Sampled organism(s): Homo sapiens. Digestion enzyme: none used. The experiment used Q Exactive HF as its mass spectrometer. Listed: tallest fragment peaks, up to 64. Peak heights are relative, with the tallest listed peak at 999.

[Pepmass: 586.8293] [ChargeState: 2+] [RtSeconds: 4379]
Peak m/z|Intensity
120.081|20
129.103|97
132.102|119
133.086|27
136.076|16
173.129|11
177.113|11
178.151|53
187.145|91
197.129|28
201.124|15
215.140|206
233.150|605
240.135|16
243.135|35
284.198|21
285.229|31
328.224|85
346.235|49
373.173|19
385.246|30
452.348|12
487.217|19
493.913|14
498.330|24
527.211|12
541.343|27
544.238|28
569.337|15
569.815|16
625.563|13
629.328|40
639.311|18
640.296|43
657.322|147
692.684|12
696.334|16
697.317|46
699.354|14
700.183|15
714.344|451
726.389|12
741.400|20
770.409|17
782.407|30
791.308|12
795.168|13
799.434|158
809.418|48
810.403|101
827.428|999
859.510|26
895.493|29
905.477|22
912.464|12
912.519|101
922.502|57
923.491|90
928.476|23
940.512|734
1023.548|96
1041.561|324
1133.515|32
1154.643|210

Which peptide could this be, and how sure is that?
KEDNGIGILTL (confidence 99%)

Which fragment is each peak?
ion	m/z
y(1)	132.102
y(2)-18	215.140
y(2)	233.150
b(2)-18	240.135
IGI internal	284.198
y(3)-18	328.224
y(3)	346.235
b(3)	373.173
GILT internal	385.246
b(4)	487.217
y(5)-18	498.330
b(5)-17	527.211
b(5)	544.238
a(6)	629.328
b(6)-18	639.311
b(6)-17	640.296
b(6)	657.322
b(7)-18	696.334
b(7)-17	697.317
b(7)	714.344
a(8)	799.434
b(8)-18	809.418
b(8)-17	810.403
b(8)	827.428
a(9)	912.519
b(9)-18	922.502
b(9)-17	923.491
b(9)	940.512
b(10)-18	1023.548
b(10)	1041.561

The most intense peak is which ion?
The ion observed at m/z 827.428 is b(8). It represents the first 8 residues (KEDNGIGI), charge 1+.